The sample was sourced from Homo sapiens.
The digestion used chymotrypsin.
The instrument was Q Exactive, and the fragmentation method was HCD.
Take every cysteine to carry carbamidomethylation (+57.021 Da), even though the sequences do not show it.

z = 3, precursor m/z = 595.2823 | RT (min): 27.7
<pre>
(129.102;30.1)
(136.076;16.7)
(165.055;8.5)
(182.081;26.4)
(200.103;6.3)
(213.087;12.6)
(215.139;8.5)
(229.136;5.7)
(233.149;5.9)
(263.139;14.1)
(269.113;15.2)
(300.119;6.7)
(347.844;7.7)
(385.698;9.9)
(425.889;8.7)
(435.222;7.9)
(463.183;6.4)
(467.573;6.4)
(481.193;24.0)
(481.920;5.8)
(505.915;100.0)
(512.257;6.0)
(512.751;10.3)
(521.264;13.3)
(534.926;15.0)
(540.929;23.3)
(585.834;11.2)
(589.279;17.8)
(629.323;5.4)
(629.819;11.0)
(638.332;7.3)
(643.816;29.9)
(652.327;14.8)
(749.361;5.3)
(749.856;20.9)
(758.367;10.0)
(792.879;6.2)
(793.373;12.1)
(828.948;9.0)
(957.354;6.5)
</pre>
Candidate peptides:
1) GSRRPTDRDYVPDSY: probable, 90%
Mods: none | Formula: C75H114N24O27 | Theoretical neutral mass: 1782.8285 Da | Intensity explained: 51% | Bonds covered: 6 of 14 | Protein's organism: Homo sapiens | Measured neutral mass: 1782.825 Da | Termini: one end was not made by the enzyme
Fragment ions:
immonium Y	136.076
y1	182.081
internal PD	213.087
b4²⁺	229.136
internal YV	263.139
y2	269.113
internal PDS	300.119
b7²⁺	385.698
y4-H2O	463.183
y4	481.193
b9-H2O²⁺	512.257
b9-NH3²⁺	512.751
b9²⁺	521.264
precursor-H2O³⁺	589.279
b6-NH3	638.332
b11-NH3²⁺	643.816
b11²⁺	652.327
b13-H2O²⁺	749.361
b13-NH3²⁺	749.856
b13²⁺	758.367
b14-H2O²⁺	792.879
b14-NH3²⁺	793.373